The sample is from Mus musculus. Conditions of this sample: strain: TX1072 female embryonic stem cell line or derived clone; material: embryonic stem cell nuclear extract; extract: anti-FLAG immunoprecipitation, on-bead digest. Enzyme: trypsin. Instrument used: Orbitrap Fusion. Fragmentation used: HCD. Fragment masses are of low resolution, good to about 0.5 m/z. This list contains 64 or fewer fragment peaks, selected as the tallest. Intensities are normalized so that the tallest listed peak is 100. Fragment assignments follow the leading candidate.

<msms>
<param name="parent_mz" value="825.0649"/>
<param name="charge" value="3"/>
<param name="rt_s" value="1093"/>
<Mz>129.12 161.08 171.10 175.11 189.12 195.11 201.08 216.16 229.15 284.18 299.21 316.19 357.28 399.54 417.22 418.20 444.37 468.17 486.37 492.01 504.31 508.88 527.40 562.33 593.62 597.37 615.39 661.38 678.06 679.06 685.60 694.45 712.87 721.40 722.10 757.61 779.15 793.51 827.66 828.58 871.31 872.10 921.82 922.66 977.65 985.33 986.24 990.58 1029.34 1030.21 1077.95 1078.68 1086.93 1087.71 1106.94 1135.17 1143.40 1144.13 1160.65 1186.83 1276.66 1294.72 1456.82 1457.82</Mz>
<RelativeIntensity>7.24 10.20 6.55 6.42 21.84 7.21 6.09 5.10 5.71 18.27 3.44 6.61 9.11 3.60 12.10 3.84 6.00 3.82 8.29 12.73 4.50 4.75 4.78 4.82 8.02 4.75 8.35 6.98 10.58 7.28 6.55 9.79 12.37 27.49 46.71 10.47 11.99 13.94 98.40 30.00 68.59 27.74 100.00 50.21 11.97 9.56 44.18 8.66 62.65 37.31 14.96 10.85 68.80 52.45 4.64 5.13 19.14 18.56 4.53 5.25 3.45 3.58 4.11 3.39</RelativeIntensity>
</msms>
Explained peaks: a(2)+ at 161.08 | b(2)-H2O+ at 171.10 | y(1)+ at 175.11 | b(2)+ at 189.12 | b(3)-H2O+ at 284.18 | b(4)+ at 417.22 | b(5)-H2O+ at 486.37 | y(9)++ at 492.01 | b(5)+ at 504.31 | y(5)-NH3+ at 597.37 | b(6)-NH3+ at 615.39 | y(13)++ at 678.06 | y(14)++ at 721.40 | y(15)++ at 779.15 | y(16)++ at 827.66 | y(17)++ at 871.31 | y(18)++ at 921.82 | y(19)++ at 985.33 | y(20)++ at 1029.34 | y(21)-H2O++ or y(21)-NH3++ at 1077.95 | y(21)++ at 1086.93 | y(22)++ at 1143.40 | y(23)++ at 1186.83
Peptide candidates:
1. TSLDSQTSPDSPSSTPSPSPVSRR [99%]
PTMs: none | Elemental formula: C100H165N31O42 | Theoretical neutral mass: 2472.1728 Da | Error: +0.0 ppm | Backbone bonds with an ion: 13 of 23 | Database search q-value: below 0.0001 | Organism: Mus musculus | Observed mass: 2472.173 Da | Order not fixed by the main ion series: P12-T15, P16-R23